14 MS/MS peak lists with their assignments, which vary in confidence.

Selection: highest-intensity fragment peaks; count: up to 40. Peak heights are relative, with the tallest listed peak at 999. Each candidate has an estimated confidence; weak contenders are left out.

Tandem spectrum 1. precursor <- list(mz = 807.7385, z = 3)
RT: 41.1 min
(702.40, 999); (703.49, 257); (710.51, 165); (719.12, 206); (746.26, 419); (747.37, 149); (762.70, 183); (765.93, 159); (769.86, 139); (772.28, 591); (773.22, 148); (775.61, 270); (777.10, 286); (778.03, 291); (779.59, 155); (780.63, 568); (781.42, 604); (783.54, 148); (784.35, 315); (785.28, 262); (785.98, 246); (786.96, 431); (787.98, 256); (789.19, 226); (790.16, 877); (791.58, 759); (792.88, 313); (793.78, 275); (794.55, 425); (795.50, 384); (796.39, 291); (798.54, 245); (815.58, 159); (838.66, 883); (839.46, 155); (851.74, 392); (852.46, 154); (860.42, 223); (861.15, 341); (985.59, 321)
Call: NNKNFQPM[+15.9949]NANFGLLPSLETR - 0.90
Chemical formula: C105H165N31O33S
Bonds covered: 5 of 20
Interpreted peaks: 702.40: y6+, 703.49: y6+ M+1, 719.12: b12++, 746.26: b6+, 790.16: y14++, 815.58: y7+, 838.66: y15++, 860.42: b15++, 985.59: y9+

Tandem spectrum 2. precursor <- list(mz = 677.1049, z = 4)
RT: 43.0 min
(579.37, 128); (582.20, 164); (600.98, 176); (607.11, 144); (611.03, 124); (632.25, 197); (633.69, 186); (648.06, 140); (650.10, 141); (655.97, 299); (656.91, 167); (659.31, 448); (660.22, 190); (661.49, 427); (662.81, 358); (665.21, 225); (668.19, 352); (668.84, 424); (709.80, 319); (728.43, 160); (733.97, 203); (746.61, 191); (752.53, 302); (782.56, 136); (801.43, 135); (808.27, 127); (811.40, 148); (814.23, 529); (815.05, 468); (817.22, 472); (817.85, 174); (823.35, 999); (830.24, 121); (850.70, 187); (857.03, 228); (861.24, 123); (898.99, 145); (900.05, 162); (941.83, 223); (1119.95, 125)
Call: HKPKATEEQLKTVM[+15.9949]ENFVAFVDK - 0.90
Chemical formula: C121H193N31O37S
Bonds covered: 3 of 22
Interpreted peaks: 579.37: y5+, 709.80: b18+++, 814.23: y21+++, 857.03: y22+++

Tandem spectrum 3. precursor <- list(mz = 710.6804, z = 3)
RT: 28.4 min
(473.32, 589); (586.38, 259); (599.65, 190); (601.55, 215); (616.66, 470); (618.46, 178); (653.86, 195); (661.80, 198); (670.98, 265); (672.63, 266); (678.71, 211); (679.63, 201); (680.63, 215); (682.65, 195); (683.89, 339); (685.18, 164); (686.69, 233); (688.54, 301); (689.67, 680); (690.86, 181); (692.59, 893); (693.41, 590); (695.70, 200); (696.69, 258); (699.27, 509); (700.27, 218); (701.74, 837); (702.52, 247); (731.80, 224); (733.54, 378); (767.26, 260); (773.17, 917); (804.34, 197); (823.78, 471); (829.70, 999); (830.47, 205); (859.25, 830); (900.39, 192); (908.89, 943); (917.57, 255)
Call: SGAVVAIAHANC[+57.0215]M[+15.9949]VM[+15.9949]LPGGSR - 0.90
Chemical formula: C87H148N28O28S3
Bonds covered: 8 of 20
Interpreted peaks: 473.32: y5+, 586.38: y6+, 699.27: b14++, 731.80: y13++, 733.54: y7+, 767.26: y14++, 773.17: b15++, 823.78: y15++, 829.70: b16++, 859.25: y16++, 908.89: y17++

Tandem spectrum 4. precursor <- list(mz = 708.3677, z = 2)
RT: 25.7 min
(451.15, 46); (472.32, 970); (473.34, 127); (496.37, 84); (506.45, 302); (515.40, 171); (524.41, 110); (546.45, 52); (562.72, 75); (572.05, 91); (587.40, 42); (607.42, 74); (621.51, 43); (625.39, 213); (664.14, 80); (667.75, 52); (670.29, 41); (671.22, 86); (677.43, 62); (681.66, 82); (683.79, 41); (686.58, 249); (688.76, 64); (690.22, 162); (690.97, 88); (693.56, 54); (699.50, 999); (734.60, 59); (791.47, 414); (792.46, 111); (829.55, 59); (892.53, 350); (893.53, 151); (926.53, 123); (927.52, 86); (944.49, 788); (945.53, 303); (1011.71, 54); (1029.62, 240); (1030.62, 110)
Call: SSVLHTGFDPVTR - 0.99
Chemical formula: C62H98N18O20
Bonds covered: 6 of 12
Interpreted peaks: 472.32: y4+, 473.34: y4+ M+1, 496.37: a5+, 506.45: y9-H2O++ or b5-H2O+, 515.40: y9++, 524.41: b5+, 572.05: y10++, 587.40: y5+, 607.42: b6-H2O+, 625.39: b6+, 699.50: p-H2O++, 791.47: y7+, 792.46: y7+ M+1, 829.55: b8+, 892.53: y8+, 893.53: y8+ M+1, 926.53: b9-H2O+, 927.52: b9-H2O+ M+1, 944.49: b9+, 945.53: b9+ M+1, 1029.62: y9+, 1030.62: y9+ M+1

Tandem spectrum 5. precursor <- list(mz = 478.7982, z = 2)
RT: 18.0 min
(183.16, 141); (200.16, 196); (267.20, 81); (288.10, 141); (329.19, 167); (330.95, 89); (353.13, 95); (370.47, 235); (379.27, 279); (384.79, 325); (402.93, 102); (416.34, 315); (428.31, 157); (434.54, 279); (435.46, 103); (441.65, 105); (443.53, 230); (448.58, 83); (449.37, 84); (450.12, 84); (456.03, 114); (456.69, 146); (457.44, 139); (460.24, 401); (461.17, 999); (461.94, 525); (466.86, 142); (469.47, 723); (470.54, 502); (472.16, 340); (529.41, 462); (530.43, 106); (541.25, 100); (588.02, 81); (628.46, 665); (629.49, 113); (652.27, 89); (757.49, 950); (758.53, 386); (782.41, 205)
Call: AQEVIKIR - 0.99
Chemical formula: C42H77N13O12
Bonds covered: 7 of 7
Interpreted peaks: 183.16: b2-NH3+, 200.16: b2+, 288.10: y2+, 329.19: b3+, 379.27: y6++, 416.34: y3+, 428.31: b4+, 443.53: y7++, 469.47: p-H2O++, 529.41: y4+, 530.43: y4+ M+1, 541.25: b5+, 628.46: y5+, 629.49: y5+ M+1, 757.49: y6+, 758.53: y6+ M+1, 782.41: b7+

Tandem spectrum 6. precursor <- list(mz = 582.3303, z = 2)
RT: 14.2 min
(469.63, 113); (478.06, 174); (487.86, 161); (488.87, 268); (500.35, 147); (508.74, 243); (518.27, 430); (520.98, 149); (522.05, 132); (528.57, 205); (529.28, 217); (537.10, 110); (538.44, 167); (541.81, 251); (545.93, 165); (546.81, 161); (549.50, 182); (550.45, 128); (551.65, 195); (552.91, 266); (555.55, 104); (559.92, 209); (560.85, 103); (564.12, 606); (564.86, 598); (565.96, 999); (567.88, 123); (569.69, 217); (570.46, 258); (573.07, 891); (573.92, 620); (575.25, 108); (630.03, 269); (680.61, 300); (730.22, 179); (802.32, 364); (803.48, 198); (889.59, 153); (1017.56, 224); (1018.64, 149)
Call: VRDFQGVSKK - 0.90
Chemical formula: C51H86N16O15
Bonds covered: 3 of 9
Interpreted peaks: 518.27: y5+ or b4+, 573.07: p-H2O++, 802.32: b7+, 803.48: b7+ M+1, 889.59: b8+, 1017.56: b9+, 1018.64: b9+ M+1

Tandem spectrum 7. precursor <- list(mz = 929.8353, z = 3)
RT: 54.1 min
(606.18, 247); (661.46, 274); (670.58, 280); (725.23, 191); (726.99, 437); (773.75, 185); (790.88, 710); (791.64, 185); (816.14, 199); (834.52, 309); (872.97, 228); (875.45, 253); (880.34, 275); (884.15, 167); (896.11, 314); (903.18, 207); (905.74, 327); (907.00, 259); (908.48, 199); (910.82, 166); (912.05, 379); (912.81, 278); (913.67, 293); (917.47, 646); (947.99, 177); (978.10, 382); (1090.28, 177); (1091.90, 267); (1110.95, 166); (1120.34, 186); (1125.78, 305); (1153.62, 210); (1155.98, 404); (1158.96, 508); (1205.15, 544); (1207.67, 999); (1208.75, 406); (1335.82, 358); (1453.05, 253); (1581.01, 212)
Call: LVEMVRPQLSSVIQPLYDIGAVGM[+15.9949]R - 0.90
Chemical formula: C123H207N33O36S2
Bonds covered: 10 of 24
Interpreted peaks: 606.18: y6+, 661.46: b12-H2O++, 670.58: b12++, 725.23: y13++, 726.99: b13++, 790.88: b14++, 834.52: y8+, 896.11: b16++, 1091.90: b19++, 1120.34: b20++, 1153.62: b10+, 1155.98: b21++, 1205.15: b22++, 1207.67: y11+, 1208.75: y11+ M+1, 1335.82: y12+, 1453.05: b13+, 1581.01: b14+

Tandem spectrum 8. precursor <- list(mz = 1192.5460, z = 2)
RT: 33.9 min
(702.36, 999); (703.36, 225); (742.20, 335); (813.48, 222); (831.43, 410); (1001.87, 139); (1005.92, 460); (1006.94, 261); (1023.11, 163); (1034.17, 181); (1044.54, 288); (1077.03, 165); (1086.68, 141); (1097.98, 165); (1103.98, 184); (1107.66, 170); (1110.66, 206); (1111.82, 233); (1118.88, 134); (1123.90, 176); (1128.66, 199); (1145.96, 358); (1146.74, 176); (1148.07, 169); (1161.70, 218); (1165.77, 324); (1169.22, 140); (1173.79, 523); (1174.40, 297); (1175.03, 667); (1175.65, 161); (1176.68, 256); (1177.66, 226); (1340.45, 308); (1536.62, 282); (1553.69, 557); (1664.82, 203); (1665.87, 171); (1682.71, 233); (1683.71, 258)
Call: LSDVDEYNQEFNVEPGNSLSK - 0.60; alternatively something else - 0.40
Interpreted peaks: 702.36: y7+, 703.36: y7+ M+1, 813.48: y8-H2O+, 831.43: y8+, 1044.54: y10+, 1340.45: b11+, 1536.62: b13-NH3+, 1553.69: b13+, 1682.71: b14+, 1683.71: b14+ M+1

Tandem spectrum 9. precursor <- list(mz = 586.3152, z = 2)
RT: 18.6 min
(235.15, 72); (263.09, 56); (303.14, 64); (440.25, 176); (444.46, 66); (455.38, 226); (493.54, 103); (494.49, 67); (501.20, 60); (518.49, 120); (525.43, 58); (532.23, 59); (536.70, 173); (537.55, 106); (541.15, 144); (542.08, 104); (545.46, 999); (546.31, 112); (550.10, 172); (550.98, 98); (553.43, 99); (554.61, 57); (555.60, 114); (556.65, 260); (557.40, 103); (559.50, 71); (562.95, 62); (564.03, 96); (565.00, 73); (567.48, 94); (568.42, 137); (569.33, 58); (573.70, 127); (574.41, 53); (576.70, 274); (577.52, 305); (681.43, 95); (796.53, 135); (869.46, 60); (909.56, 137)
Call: VYLDQIHQR - 0.99
Chemical formula: C52H82N16O15
Bonds covered: 6 of 8
Interpreted peaks: 235.15: a2+, 263.09: b2+, 303.14: y2+, 440.25: y3+, 455.38: y7++, 553.43: y4+, 577.52: p-H2O++, 681.43: y5+, 796.53: y6+, 869.46: b7+, 909.56: y7+

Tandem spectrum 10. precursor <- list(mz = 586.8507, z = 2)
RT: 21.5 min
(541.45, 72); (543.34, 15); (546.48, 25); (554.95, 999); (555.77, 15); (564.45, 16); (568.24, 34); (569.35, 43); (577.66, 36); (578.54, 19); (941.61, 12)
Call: M[+15.9949]LNRVVLVGR - 0.60; alternatively something else - 0.40
Interpreted peaks: 941.61: b8+

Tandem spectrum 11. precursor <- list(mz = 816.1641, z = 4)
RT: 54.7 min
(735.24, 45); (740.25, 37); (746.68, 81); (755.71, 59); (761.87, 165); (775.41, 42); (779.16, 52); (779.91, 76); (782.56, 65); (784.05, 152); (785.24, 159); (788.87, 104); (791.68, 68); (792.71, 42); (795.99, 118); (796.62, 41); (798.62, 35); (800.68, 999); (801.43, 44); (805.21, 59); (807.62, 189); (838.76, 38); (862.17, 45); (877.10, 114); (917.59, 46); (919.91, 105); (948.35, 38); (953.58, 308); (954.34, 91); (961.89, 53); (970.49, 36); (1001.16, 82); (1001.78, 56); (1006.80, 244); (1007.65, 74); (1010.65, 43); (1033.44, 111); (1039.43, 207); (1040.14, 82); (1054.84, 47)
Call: M[+15.9949]PC[+57.0215]TEDYLSLILNRLC[+57.0215]VLHEKTPVSEK - 0.90
Chemical formula: C141H233N37O45S3
Bonds covered: 2 of 26
Interpreted peaks: 784.05: b13++ or y20+++, 917.59: y8+, 1006.80: y25+++

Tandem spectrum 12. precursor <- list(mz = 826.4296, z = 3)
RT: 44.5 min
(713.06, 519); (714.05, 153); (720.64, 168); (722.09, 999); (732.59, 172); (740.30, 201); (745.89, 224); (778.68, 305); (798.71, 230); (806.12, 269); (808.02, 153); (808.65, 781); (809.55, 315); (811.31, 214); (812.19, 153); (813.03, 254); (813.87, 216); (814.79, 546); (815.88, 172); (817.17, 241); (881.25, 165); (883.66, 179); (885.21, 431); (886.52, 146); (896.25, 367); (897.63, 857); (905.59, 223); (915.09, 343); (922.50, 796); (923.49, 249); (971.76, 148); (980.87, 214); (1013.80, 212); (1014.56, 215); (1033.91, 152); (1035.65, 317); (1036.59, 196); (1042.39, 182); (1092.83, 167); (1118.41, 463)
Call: EIPYRLNEEINAINGNEITFK - 0.90
Chemical formula: C110H173N29O36
Bonds covered: 7 of 20
Interpreted peaks: 722.09: b12++, 778.68: b13++, 808.65: y7+, 809.55: y7+ M+1, 886.52: b7+, 922.50: y8+, 923.49: y8+ M+1, 1035.65: y9+, 1036.59: y9+ M+1, 1042.39: b18++, 1092.83: b19++, 1118.41: y19++

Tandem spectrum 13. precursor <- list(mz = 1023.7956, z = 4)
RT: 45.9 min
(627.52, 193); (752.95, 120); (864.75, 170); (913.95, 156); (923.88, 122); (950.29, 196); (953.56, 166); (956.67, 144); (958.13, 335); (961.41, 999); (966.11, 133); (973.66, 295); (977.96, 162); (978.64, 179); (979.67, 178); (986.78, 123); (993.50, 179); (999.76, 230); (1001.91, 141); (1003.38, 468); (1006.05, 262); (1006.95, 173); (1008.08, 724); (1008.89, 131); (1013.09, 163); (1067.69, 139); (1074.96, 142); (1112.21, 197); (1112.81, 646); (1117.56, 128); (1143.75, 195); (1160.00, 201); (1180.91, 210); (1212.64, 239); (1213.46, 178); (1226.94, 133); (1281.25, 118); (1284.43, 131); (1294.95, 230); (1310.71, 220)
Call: STDLAKELIKYNQTGM[+15.9949]TLNQVAQIQAGLQYKPQVQR - 0.30; alternatively STDLAKELIKYNQTGM[+15.9949]TLNQVAQLQAGLQYKPQVQR - 0.30; alternatively something else - 0.40
I/L variants: identical fragment masses.
Interpreted peaks for the first candidate: 627.52: y5+, 752.95: b13++, 864.75: y15++, 953.56: b9-H2O+, 1003.38: b18-H2O++, 1294.95: y23++

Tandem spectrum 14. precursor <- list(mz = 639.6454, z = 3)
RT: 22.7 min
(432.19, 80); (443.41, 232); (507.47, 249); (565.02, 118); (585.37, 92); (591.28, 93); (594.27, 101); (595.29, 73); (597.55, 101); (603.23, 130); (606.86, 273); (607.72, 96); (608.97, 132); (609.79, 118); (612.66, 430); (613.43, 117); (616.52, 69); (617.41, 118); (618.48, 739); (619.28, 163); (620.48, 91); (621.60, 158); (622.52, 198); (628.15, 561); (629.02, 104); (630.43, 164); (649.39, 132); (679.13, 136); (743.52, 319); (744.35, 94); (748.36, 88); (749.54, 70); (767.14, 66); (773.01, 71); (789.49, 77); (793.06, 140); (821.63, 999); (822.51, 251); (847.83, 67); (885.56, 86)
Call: M[+15.9949]QGVEIDDKHVEVM[+15.9949]VR - 0.99
Chemical formula: C79H133N23O28S2
Bonds covered: 9 of 15
Interpreted peaks: 432.19: b4+, 507.47: y8++, 565.02: y9++, 585.37: b10++, 622.52: y10++, 649.39: y5+, 679.13: y11++, 743.52: y12++, 748.36: y6+, 789.49: b7+, 793.06: y13++, 821.63: y14++, 885.56: y7+ or y15++

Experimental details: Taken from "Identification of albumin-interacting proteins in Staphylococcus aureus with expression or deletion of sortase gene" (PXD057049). Species of origin: Staphylococcus aureus. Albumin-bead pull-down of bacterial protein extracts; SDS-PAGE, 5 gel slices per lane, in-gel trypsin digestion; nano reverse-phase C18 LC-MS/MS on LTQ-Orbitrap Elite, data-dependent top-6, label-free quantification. Experimental condition: genotype: wild type; treatment: albumin bait; extract: albumin pull-down. The digestion used trypsin. Instrument = LTQ Orbitrap Elite; fragmentation = CID. Expect fragment mass errors of up to 0.5 m/z.